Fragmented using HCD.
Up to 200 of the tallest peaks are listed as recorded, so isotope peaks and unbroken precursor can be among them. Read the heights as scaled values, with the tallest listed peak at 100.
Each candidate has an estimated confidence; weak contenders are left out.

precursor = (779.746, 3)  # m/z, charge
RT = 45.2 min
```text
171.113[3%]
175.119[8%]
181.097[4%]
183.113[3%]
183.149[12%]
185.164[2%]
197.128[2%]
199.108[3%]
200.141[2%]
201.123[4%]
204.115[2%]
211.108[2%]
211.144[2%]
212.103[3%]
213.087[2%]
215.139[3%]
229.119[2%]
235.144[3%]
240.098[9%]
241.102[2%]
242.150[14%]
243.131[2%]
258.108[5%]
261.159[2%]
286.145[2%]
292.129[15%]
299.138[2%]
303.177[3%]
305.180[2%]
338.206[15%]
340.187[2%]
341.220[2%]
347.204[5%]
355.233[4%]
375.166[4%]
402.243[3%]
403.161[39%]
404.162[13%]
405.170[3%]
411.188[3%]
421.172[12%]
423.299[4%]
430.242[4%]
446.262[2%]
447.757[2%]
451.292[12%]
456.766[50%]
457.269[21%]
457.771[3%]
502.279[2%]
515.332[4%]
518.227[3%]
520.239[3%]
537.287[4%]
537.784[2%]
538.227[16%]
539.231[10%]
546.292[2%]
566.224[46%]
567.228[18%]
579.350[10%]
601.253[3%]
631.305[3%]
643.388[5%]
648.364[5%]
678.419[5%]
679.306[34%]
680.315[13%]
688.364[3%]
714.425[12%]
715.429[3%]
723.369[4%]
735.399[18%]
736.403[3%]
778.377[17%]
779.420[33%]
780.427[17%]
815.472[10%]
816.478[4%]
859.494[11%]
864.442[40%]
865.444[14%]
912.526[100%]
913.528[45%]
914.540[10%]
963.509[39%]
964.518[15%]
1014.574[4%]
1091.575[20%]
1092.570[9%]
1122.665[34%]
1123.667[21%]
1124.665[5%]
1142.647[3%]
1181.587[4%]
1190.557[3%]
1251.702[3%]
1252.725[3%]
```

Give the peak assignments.
internal-PT-CO	171.113
y1	175.119
internal-PT-H2O	181.097
internal-PI-CO	183.149
internal-PT	199.108
internal-PI	211.144
b2-NH3	240.098
b2-NH3 M+1	241.102
internal-QE	258.108
internal-QY	292.129
y2	303.177
internal-EPI	340.187
internal-QLV	341.220
y3	402.243
b3-NH3	403.161
b3-NH3 M+1	404.162
internal-YQE	421.172
y8-H2O²⁺	447.757
y8²⁺	456.766
y8²⁺ M+1	457.269
y8²⁺ M+2	457.771
y4	515.332
internal-YQEP	518.227
internal-VYQE	520.239
b4-NH3	566.224
b4-NH3 M+1	567.228
y5	643.388
b5-NH3	679.306
b5-NH3 M+1	680.315
y6	714.425
y6 M+1	715.429
y7	815.472
y7 M+1	816.478
y8	912.526
y8 M+1	913.528
y10	1122.665
y10 M+1	1123.667
y10 M+2	1124.665
y11	1251.702

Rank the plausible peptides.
{"QQYYLVYQEPIPTAQLVQR": "99%"}
Probably co-isolated: QLLLQVESTTVATR, 2+, precursor 779.94. Ions: b2 242.150, y3 347.204, b3 355.233, y6 648.364, y7 735.399, y8 864.442, y9 963.509, y10 1091.575